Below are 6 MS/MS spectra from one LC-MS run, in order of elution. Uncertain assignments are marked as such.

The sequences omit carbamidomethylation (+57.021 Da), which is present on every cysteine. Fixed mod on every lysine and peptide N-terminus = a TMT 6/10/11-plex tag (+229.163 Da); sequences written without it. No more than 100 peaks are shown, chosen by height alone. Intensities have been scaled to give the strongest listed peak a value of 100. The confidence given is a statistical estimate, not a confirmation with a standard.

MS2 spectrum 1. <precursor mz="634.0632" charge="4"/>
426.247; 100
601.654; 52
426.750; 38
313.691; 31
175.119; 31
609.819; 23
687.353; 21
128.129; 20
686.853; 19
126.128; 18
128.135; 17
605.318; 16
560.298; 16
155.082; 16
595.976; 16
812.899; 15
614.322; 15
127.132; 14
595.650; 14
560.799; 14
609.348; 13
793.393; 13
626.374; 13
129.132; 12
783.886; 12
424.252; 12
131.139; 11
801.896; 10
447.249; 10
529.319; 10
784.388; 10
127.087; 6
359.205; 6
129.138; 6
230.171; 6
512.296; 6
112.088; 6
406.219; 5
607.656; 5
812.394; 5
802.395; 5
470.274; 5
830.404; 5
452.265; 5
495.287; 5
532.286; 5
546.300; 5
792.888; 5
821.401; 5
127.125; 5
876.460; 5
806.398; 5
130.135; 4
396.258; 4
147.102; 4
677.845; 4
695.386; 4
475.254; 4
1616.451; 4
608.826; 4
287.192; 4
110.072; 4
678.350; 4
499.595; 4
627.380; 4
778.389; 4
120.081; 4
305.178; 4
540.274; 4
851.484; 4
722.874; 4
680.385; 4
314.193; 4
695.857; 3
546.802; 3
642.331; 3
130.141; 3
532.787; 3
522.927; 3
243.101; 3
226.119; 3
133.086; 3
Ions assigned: 426.25 [y_8²⁺]; 426.75 [y_8²⁺ M+1]; 313.69 [y_5²⁺]; 175.12 [y_1]; 687.35 [b_12-H3PO4²⁺ M+1]; 128.13 [reporter]; 686.85 [b_12-H3PO4²⁺]; 126.13 [reporter]; 128.14 [reporter]; 560.30 [b_9²⁺]; 155.08 [internal-GP]; 127.13 [reporter]; 560.80 [b_9²⁺ M+1]; 609.35 [y_5-NH3]; 626.37 [y_5]; 129.13 [reporter]; 424.25 [b_2]; 131.14 [reporter]; 447.25 [b_7²⁺]; 529.32 [y_4]; 127.09 [internal-GP-CO]; 129.14 [reporter]; 230.17 [cleaved tag]; 512.30 [y_4-NH3]; 112.09 [imm(R-NH3)]; 406.22 [b_10³⁺]; 452.27 [internal-PPTR]; 495.29 [b_3]; 532.29 [y_10²⁺]; 792.89 [b_14-H3PO4²⁺]; 821.40 [b_15-H3PO4²⁺]; 127.13 [reporter]; 876.46 [b_7-NH3]; 130.14 [reporter]; 396.26 [a_2]; 608.83 [b_10²⁺]; 287.19 [b_1]; 110.07 [imm(H)]; 627.38 [y_5 M+1]; 305.18 [y_5-NH3²⁺]; 851.48 [y_8]; 680.39 [y_6-NH3]; 314.19 [y_5²⁺ M+1]; 130.14 [reporter]; 532.79 [y_10²⁺ M+1]; 226.12 [internal-GPA]
Matches:
  GHAGGQRPEPSS(+79.97)PDGPAPPTRR (strong)
  GHAGGQRPEPS(+79.97)SPDGPAPPTRR (very weak)
The peaks do not settle the modification site.
Measured neutral mass: 2532.224 Da

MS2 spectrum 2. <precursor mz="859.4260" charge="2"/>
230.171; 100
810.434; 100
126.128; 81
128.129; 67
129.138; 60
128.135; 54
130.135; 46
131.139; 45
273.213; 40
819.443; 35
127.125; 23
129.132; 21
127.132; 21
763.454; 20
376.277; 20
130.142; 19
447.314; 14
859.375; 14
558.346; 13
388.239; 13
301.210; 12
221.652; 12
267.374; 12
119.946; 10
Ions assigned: 230.17 [cleaved tag]; 810.43 [prec-H3PO4²⁺]; 126.13 [reporter]; 128.13 [reporter]; 129.14 [reporter]; 128.14 [reporter]; 130.14 [reporter]; 131.14 [reporter]; 273.21 [a_1]; 127.13 [reporter]; 129.13 [reporter]; 127.13 [reporter]; 763.45 [y_5]; 376.28 [y_1]; 130.14 [reporter]; 447.31 [y_2]; 558.35 [b_4]; 388.24 [b_2]; 301.21 [b_1]
Matches:
  ASLGS(+79.97)DDSTQAK (strong)
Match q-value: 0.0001
Measured neutral mass: 1716.837 Da

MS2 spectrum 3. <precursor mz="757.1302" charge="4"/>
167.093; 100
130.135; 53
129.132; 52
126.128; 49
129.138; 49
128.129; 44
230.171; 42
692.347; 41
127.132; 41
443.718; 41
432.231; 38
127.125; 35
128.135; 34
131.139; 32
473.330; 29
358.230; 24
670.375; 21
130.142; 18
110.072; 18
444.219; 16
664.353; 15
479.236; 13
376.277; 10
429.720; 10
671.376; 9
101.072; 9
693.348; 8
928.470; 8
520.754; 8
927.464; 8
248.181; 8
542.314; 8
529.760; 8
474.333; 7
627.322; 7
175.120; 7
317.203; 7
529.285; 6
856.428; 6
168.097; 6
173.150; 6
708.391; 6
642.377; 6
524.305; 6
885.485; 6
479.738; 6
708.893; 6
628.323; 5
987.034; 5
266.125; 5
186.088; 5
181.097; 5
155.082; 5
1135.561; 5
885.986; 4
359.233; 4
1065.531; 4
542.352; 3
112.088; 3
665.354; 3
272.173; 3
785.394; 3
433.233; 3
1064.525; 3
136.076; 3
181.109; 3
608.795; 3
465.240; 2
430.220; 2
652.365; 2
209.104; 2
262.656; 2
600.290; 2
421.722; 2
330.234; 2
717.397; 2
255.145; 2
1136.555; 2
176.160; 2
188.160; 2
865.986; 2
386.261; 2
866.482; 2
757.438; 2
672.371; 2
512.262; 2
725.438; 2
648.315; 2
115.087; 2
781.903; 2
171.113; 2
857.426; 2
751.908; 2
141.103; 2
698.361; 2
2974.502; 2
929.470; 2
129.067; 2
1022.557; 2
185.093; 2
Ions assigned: 130.14 [reporter]; 129.13 [reporter]; 126.13 [reporter]; 129.14 [reporter]; 128.13 [reporter]; 230.17 [cleaved tag]; 127.13 [reporter]; 127.13 [reporter]; 128.14 [reporter]; 131.14 [reporter]; 358.23 [b_1]; 670.38 [b_4]; 130.14 [reporter]; 110.07 [imm(H)]; 671.38 [b_4 M+1]; 101.07 [imm(Q)]; 928.47 [y_10 M+1]; 927.46 [y_10]; 542.31 [b_3]; 627.32 [y_6]; 175.12 [y_1]; 856.43 [y_9]; 642.38 [a_4]; 524.31 [b_3-H2O]; 628.32 [y_6 M+1]; 1135.56 [y_12]; 359.23 [b_1 M+1]; 112.09 [imm(R-NH3)]; 272.17 [y_2]; 785.39 [y_8]; 1064.53 [y_11]; 652.37 [b_4-H2O]; 330.23 [a_1]; 255.15 [y_2-NH3]; 1136.56 [y_12 M+1]; 512.26 [y_5-H2O]; 857.43 [y_9 M+1]; 698.36 [y_7]; 929.47 [y_10 M+2]
Matches:
  QPSQPTTSQS(+79.97)LGQLQAHAASAPGSNPR (very weak)
  QPSQPTTS(+79.97)QSLGQLQAHAASAPGSNPR (very weak)
  QPSQPT(+79.97)TSQSLGQLQAHAASAPGSNPR (very weak)
  QPSQPTT(+79.97)SQSLGQLQAHAASAPGSNPR (very weak)
The peaks do not settle the modification site.
Measured neutral mass: 3024.492 Da

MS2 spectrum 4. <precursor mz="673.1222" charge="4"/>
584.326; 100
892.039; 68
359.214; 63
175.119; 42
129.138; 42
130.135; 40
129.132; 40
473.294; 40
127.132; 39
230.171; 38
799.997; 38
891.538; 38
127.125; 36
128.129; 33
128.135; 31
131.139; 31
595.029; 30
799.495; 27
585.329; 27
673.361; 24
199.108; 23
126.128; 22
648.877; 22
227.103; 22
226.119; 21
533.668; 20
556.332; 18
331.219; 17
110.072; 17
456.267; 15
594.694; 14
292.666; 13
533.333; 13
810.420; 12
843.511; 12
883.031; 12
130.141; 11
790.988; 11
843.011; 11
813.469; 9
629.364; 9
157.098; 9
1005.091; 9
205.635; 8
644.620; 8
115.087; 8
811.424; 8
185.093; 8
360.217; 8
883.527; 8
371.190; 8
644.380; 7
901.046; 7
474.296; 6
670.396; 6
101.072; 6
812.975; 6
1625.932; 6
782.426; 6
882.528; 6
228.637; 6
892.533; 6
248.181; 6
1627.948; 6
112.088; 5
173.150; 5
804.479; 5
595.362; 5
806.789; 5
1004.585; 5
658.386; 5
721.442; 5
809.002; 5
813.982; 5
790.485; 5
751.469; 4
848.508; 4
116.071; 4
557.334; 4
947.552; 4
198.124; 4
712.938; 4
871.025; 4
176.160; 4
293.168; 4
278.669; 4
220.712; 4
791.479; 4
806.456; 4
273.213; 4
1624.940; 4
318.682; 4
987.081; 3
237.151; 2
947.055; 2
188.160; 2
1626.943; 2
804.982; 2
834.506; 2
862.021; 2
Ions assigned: 584.33 [b_3]; 892.04 [y_12-H3PO4²⁺ M+1]; 359.21 [b_1]; 175.12 [y_1]; 129.14 [reporter]; 130.14 [reporter]; 129.13 [reporter]; 127.13 [reporter]; 230.17 [cleaved tag]; 800.00 [y_10-H3PO4²⁺ M+1]; 891.54 [y_12-H3PO4²⁺]; 127.13 [reporter]; 128.13 [reporter]; 128.14 [reporter]; 131.14 [reporter]; 799.50 [y_10-H3PO4²⁺]; 585.33 [b_3 M+1]; 126.13 [reporter]; 556.33 [a_3]; 331.22 [a_1]; 456.27 [b_2]; 810.42 [b_5]; 843.51 [y_11-H3PO4²⁺ M+1]; 130.14 [reporter]; 843.01 [y_11-H3PO4²⁺]; 1005.09 [y_14-H3PO4²⁺ M+1]; 811.42 [b_5 M+1]; 360.22 [b_1 M+1]; 101.07 [imm(Q)]; 782.43 [a_5]; 892.53 [y_12-H3PO4²⁺ M+2]; 112.09 [imm(R-NH3)]; 1004.59 [y_14-H3PO4²⁺]; 557.33 [a_3 M+1]
Matches:
  EPQPEPSPSQKVS(+79.97)LKDR (strong)
  EPQPEPSPS(+79.97)QKVSLKDR (very weak)
The peaks do not settle the modification site.
Measured neutral mass: 2688.460 Da

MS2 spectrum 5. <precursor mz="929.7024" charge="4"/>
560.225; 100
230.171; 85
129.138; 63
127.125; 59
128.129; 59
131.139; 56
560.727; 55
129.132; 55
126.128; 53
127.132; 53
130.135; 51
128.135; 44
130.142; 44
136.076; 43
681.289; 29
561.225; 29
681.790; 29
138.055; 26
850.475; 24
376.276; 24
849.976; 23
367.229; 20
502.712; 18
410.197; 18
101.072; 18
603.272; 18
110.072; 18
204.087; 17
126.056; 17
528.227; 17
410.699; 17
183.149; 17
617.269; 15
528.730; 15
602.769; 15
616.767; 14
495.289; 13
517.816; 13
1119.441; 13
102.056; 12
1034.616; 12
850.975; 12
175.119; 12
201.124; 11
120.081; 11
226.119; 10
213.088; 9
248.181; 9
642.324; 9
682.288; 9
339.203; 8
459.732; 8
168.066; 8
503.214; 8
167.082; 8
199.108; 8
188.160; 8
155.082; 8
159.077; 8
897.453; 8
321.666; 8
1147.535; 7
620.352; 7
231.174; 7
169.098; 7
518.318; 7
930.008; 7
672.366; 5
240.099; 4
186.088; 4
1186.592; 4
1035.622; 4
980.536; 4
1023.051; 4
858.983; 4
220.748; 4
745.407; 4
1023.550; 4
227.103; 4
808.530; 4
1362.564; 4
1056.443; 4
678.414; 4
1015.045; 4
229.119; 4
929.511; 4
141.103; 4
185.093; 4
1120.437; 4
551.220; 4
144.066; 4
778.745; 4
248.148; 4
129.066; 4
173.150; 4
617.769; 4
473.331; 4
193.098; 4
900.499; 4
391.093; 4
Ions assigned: 560.23 [b_7²⁺]; 230.17 [cleaved tag]; 129.14 [reporter]; 127.13 [reporter]; 128.13 [reporter]; 131.14 [reporter]; 560.73 [b_7²⁺ M+1]; 129.13 [reporter]; 126.13 [reporter]; 127.13 [reporter]; 130.14 [reporter]; 128.14 [reporter]; 130.14 [reporter]; 136.08 [imm(Y)]; 681.29 [b_9²⁺]; 561.23 [b_7²⁺ M+2]; 681.79 [b_9²⁺ M+1]; 850.48 [y_12-H3PO4²⁺ M+1]; 376.28 [y_1]; 849.98 [y_12-H3PO4²⁺]; 367.23 [b_1]; 502.71 [b_6²⁺]; 101.07 [imm(Q)]; 110.07 [imm(H)]; 617.27 [b_8²⁺ M+1]; 616.77 [b_8²⁺]; 495.29 [b_2]; 517.82 [y_6²⁺]; 1119.44 [b_7]; 102.06 [imm(E)]; 1034.62 [y_6]; 850.98 [y_12-H3PO4²⁺ M+2]; 642.32 [b_3]; 682.29 [b_9²⁺ M+2]; 339.20 [internal-PLQ]; 503.21 [b_6²⁺ M+1]; 321.67 [b_3²⁺]; 231.17 [cleaved tag M+1]; 518.32 [y_6²⁺ M+1]; 1035.62 [y_6 M+1]; 1023.05 [y_16-H3PO4²⁺]; 1023.55 [y_16-H3PO4²⁺ M+1]; 808.53 [y_4]; 678.41 [y_3-NH3]; 1120.44 [b_7 M+1]; 551.22 [b_7-H2O²⁺]; 248.15 [b_2²⁺]; 617.77 [b_8²⁺ M+2]; 900.50 [y_13-H3PO4²⁺]; 391.09 [internal-CDD]
Matches:
  HQM(+15.99)SCDDIEVLSTGTPLQQES(+79.97)PELYRK (moderate)
  HQM(+15.99)SCDDIEVLSTGT(+79.97)PLQQESPELYRK (very weak)
The peaks do not settle the modification site.
Measured neutral mass: 3714.780 Da

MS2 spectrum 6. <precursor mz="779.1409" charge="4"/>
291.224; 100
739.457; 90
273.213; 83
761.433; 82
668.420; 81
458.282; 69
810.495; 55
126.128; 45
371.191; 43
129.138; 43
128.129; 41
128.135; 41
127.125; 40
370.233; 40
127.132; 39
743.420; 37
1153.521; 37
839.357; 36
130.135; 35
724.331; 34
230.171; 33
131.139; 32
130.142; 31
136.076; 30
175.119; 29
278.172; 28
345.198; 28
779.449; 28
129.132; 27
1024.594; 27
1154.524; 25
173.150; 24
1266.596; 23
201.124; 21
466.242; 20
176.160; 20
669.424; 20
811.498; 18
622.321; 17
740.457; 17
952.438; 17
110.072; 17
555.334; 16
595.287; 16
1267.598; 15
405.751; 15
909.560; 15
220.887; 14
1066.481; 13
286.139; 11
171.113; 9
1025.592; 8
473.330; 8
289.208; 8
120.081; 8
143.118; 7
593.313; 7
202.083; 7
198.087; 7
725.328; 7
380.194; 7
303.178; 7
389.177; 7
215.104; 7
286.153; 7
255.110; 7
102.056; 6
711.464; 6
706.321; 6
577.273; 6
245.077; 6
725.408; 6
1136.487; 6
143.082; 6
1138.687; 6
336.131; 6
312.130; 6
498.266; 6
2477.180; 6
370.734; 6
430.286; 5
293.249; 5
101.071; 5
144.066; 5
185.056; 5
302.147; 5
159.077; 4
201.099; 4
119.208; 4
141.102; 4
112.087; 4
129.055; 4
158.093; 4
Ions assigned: 739.46 [b_5]; 668.42 [b_4]; 458.28 [b_2]; 810.50 [b_6]; 126.13 [reporter]; 129.14 [reporter]; 128.13 [reporter]; 128.14 [reporter]; 127.13 [reporter]; 127.13 [reporter]; 1153.52 [y_9]; 839.36 [y_6]; 130.14 [reporter]; 724.33 [y_5]; 230.17 [cleaved tag]; 131.14 [reporter]; 130.14 [reporter]; 136.08 [imm(Y)]; 175.12 [y_1]; 345.20 [b_1]; 129.13 [reporter]; 1024.59 [b_8]; 1154.52 [y_9 M+1]; 1266.60 [y_10]; 201.12 [internal-LS]; 466.24 [y_3]; 669.42 [b_4 M+1]; 811.50 [b_6 M+1]; 740.46 [b_5 M+1]; 952.44 [y_7]; 555.33 [b_3]; 595.29 [y_4]; 1267.60 [y_10 M+1]; 909.56 [b_7]; 1066.48 [y_8]; 286.14 [internal-AVD]; 171.11 [internal-AV]; 1025.59 [b_8 M+1]; 143.12 [internal-AV-CO]; 202.08 [internal-SN]; 725.33 [y_5 M+1]; 303.18 [y_2]; 215.10 [internal-VD]; 286.15 [y_2-NH3]; 102.06 [imm(E)]; 711.46 [a_5]; 706.32 [y_5-H2O]; 577.27 [y_4-H2O]; 245.08 [internal-DE]; 1136.49 [y_9-NH3]; 143.08 [internal-AA]; 430.29 [a_2]; 101.07 [imm(Q)]; 159.08 [internal-TG]; 112.09 [imm(R-NH3)]; 158.09 [y_1-NH3]
Matches:
  DLPLAAVDLS(+79.97)TGGSQLLSNLDEEYQR (weak)
  DLPLAAVDLSTGGS(+79.97)QLLSNLDEEYQR (very weak)
  DLPLAAVDLST(+79.97)GGSQLLSNLDEEYQR (very weak)
The peaks do not settle the modification site.
Measured neutral mass: 3112.534 Da

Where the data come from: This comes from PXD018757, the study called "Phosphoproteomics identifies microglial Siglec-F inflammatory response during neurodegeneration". Sample source (organism): Mus musculus. Experimental condition: method: TMT labelled, phosphopeptide enrichment, LC-MS/MS. The protease used was trypsin. Fragmentation: HCD.